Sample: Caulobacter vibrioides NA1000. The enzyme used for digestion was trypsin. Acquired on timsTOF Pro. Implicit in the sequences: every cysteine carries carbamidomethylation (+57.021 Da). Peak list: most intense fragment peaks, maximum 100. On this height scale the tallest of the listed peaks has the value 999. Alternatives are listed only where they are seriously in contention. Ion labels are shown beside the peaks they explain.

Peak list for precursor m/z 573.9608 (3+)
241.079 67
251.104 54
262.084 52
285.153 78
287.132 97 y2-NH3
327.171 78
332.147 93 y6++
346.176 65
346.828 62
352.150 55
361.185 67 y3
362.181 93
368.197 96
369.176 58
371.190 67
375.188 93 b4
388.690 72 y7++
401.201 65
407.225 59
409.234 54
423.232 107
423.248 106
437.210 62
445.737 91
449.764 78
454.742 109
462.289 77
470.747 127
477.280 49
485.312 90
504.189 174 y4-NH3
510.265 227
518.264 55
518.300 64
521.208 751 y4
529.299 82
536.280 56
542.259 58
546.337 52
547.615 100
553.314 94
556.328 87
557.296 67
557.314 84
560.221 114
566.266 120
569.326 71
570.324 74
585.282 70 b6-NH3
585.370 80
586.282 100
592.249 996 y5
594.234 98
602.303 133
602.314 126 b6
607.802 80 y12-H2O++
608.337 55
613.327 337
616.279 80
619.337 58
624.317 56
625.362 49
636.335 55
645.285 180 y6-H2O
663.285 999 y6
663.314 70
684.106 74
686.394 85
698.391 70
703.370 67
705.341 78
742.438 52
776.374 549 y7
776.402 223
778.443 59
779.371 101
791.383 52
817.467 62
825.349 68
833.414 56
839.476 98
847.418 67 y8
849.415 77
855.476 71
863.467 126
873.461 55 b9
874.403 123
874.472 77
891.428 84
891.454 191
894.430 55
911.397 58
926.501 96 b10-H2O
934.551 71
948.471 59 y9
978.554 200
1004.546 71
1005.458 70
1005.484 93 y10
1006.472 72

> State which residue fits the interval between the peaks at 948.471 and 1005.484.
The spacing comes out at 57.013. That corresponds to glycine (G), residue mass 57.021.

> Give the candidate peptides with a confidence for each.
TTTAINLGTALAACGER
Match confidence: confident

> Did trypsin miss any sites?
No missed sites.